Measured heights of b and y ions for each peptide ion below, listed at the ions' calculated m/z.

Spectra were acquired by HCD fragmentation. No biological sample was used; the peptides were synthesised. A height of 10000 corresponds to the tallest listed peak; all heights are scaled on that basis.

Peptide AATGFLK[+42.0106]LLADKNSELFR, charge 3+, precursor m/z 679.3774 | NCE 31
143.08 | 2600 <b2>
175.12 | 800 <y1>
244.13 | 1400 <b3>
322.19 | 200 <y2>
435.27 | 1000 <y3>
447.25 | 900 <y7²⁺>
448.22 | 200 <b5>
504.76 | 900 <y8²⁺>
540.28 | 2200 <y9²⁺>
564.31 | 700 <y4>
596.82 | 2400 <y10²⁺>
651.35 | 2000 <y5>
653.36 | 4500 <y11²⁺>
738.41 | 7798 <y12²⁺>
765.39 | 2700 <y6>
794.96 | 8398 <y13²⁺>
868.49 | 5000 <y14²⁺>
893.48 | 2200 <y7>
897.00 | 10000 <y15²⁺>
947.53 | 7300 <y16²⁺>
983.04 | 400 <y17²⁺>
1008.51 | 2200 <y8>
1079.55 | 4199 <y9>
1192.63 | 3401 <y10>
1305.72 | 2300 <y11>
1475.82 | 300 <y12>

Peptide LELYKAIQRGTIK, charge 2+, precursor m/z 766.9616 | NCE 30
147.11 | 1801 <y1>
243.13 | 7998 <b2>
260.20 | 900 <y2>
356.22 | 6602 <b3>
359.71 | 300 <b6²⁺>
418.27 | 500 <y4>
507.82 | 2400 <y9²⁺>
519.28 | 1200 <b4>
574.37 | 700 <y5>
589.36 | 3999 <y10²⁺>
637.37 | 2600 <b11²⁺>
645.90 | 8101 <y11²⁺>
647.38 | 400 <b5>
693.91 | 2400 <b12²⁺>
702.43 | 2200 <y6>
710.42 | 2100 <y12²⁺>
718.41 | 1801 <b6>
815.51 | 3301 <y7>
831.50 | 800 <b7>
886.55 | 10000 <y8>
959.56 | 400 <b8>
1014.64 | 5298 <y9>
1115.66 | 400 <b9>
1177.71 | 3101 <y10>
1273.73 | 700 <b11>
1290.79 | 1300 <y11>
1386.81 | 400 <b12>

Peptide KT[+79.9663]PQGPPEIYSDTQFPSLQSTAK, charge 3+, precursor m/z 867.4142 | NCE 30
147.11 | 300 <y1>
218.15 | 200 <y2>
310.12 | 600 <b2>
406.23 | 700 <y4>
416.23 | 1500 <y8²⁺>
458.20 | 300 <b8²⁺>
489.77 | 800 <y9²⁺>
534.29 | 500 <y5>
535.23 | 500 <b4>
592.25 | 400 <b5>
639.79 | 200 <b11²⁺>
647.37 | 400 <y6>
689.30 | 200 <b6>
697.31 | 500 <b12²⁺>
734.40 | 1000 <y7>
747.83 | 800 <b13²⁺>
811.86 | 400 <b14²⁺>
831.46 | 10000 <y8>
885.39 | 500 <b15²⁺>
915.40 | 1000 <b8>
978.53 | 3701 <y9>
1028.48 | 1200 <b9>
1106.58 | 700 <y10>
1191.54 | 600 <b10>
1207.63 | 400 <y11>
1278.58 | 200 <b11>
1322.66 | 300 <y12>
1393.60 | 200 <b12>
1409.69 | 500 <y13>

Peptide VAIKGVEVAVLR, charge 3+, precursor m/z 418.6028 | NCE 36
171.11 | 2900 <b2>
175.12 | 5498 <y1>
284.20 | 500 <b3>
288.20 | 3701 <y2>
387.27 | 4900 <y3>
412.29 | 300 <b4>
458.31 | 10000 <y4>
469.31 | 1100 <b5>
485.81 | 1500 <y9²⁺>
557.38 | 3701 <y5>
568.38 | 900 <b6>
686.42 | 1899 <y6>
697.42 | 1300 <b7>
785.49 | 800 <y7>
796.49 | 200 <b8>
842.51 | 6001 <y8>
970.60 | 1100 <y9>

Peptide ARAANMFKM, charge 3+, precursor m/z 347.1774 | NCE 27
150.06 | 860 <y1>
213.11 | 107 <y3²⁺>
228.15 | 1398 <b2>
242.63 | 323 <b5²⁺>
278.15 | 5269 <y2>
278.63 | 323 <y4²⁺>
299.18 | 2473 <b3>
370.22 | 5161 <b4>
425.22 | 5913 <y3>
484.26 | 10000 <b5>
556.26 | 1290 <y4>
615.30 | 645 <b6>
670.31 | 215 <y5>
762.37 | 323 <b7>

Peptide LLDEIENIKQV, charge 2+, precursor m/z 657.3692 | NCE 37
118.09 | 1000 <y1>
227.18 | 8999 <b2>
246.14 | 3401 <y2>
342.20 | 6899 <b3>
374.24 | 10000 <y3>
471.24 | 4299 <b4>
487.32 | 1600 <y4>
584.33 | 1000 <b5>
601.37 | 1100 <y5>
730.41 | 1700 <y6>
827.41 | 1700 <b7>
843.49 | 1000 <y7>
972.54 | 1100 <y8>
1087.56 | 2100 <y9>

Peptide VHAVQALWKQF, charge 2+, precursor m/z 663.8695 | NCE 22
237.13 | 7051 <b2>
294.14 | 5127 <y2>
308.17 | 3206 <b3>
407.24 | 2307 <b4>
422.24 | 3845 <y3>
517.30 | 513 <b9²⁺>
535.30 | 1794 <b5>
581.33 | 10000 <b10²⁺>
606.34 | 2179 <b6>
608.32 | 2435 <y4>
614.34 | 4487 <y10²⁺>
719.42 | 4744 <b7>
721.40 | 1025 <y5>
792.44 | 1538 <y6>
905.50 | 6025 <b8>
920.50 | 2051 <y7>
1019.57 | 2307 <y8>
1033.59 | 5513 <b9>
1090.60 | 7310 <y9>

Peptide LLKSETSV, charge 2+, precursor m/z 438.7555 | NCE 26
118.09 | 3301 <y1>
205.12 | 3701 <y2>
227.18 | 2200 <b2>
306.17 | 300 <y3>
336.70 | 300 <b6²⁺>
380.22 | 300 <b7²⁺>
442.30 | 300 <b4>
571.34 | 400 <b5>
650.34 | 10000 <y6>
672.39 | 1600 <b6>
759.42 | 3000 <b7>
763.42 | 3701 <y7>

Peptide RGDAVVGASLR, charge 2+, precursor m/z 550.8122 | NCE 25
175.12 | 4595 <y1>
214.13 | 811 <b2>
288.20 | 270 <y2>
329.16 | 10000 <b3>
375.24 | 270 <y3>
400.19 | 540 <b4>
407.21 | 270 <b9²⁺>
499.26 | 1081 <b5>
503.29 | 540 <y5>
598.33 | 1351 <b6>
602.36 | 540 <y6>
655.35 | 811 <b7>
701.43 | 540 <y7>
726.39 | 1621 <b8>
772.47 | 8110 <y8>
813.42 | 1892 <b9>
887.49 | 540 <y9>
926.51 | 2974 <b10>
944.52 | 1892 <y10>

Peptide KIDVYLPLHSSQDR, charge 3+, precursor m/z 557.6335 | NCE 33
175.12 | 3242 <y1>
242.19 | 1081 <b2>
290.15 | 270 <y2>
357.21 | 946 <b3>
365.17 | 7836 <y6²⁺>
366.72 | 135 <b6²⁺>
415.24 | 135 <b7²⁺>
418.20 | 405 <y3>
421.71 | 675 <y7²⁺>
456.28 | 675 <b4>
470.24 | 9730 <y8²⁺>
505.24 | 2162 <y4>
526.78 | 2836 <y9²⁺>
540.32 | 540 <b9²⁺>
583.83 | 270 <b10²⁺>
592.27 | 8239 <y5>
608.31 | 1621 <y10²⁺>
619.34 | 1216 <b5>
657.84 | 1081 <y11²⁺>
715.36 | 3918 <y12²⁺>
729.33 | 4865 <y6>
732.43 | 3107 <b6>
771.90 | 1216 <y13²⁺>
829.48 | 270 <b7>
842.41 | 1216 <y7>
939.46 | 10000 <y8>
942.57 | 1351 <b8>
1052.55 | 946 <y9>
1215.61 | 540 <y10>

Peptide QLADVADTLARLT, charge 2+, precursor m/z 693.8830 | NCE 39
120.07 | 294 <y1>
233.15 | 588 <y2>
242.15 | 4412 <b2>
313.19 | 2500 <b3>
389.25 | 1765 <y3>
428.21 | 1030 <b4>
460.29 | 2942 <y4>
573.37 | 2646 <y5>
674.42 | 10000 <y6>
789.45 | 4412 <y7>
860.48 | 9116 <y8>
959.55 | 4558 <y9>
1074.58 | 3235 <y10>
1145.62 | 6177 <y11>
1258.70 | 735 <y12>

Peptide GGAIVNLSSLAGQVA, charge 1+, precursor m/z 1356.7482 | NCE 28
299.17 | 2600 <b4>
398.24 | 2200 <b5>
512.28 | 2700 <b6>
625.37 | 8999 <b7>
712.40 | 4800 <b8>
799.43 | 4700 <b9>
912.51 | 6201 <b10>
983.55 | 10000 <b11>
1040.57 | 2800 <b12>
1168.63 | 5801 <b13>
1267.70 | 7500 <b14>

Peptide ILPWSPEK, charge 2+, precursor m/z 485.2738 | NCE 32
147.11 | 700 <y1>
227.18 | 1700 <b2>
276.16 | 200 <y2>
372.19 | 10000 <y6²⁺>
373.21 | 3201 <y3>
428.73 | 200 <y7²⁺>
460.24 | 3101 <y4>
646.32 | 1801 <y5>
743.37 | 7700 <y6>
856.46 | 200 <y7>

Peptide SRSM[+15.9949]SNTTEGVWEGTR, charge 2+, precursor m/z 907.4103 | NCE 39
175.12 | 5771 <y1>
244.14 | 2693 <b2>
331.17 | 1538 <b3>
333.19 | 10000 <y3>
462.23 | 2307 <y4>
648.31 | 3462 <y5>
804.40 | 6538 <y7>
933.44 | 4614 <y8>
1034.49 | 5000 <y9>
1135.54 | 3076 <y10>
1249.58 | 3076 <y11>
1336.61 | 4231 <y12>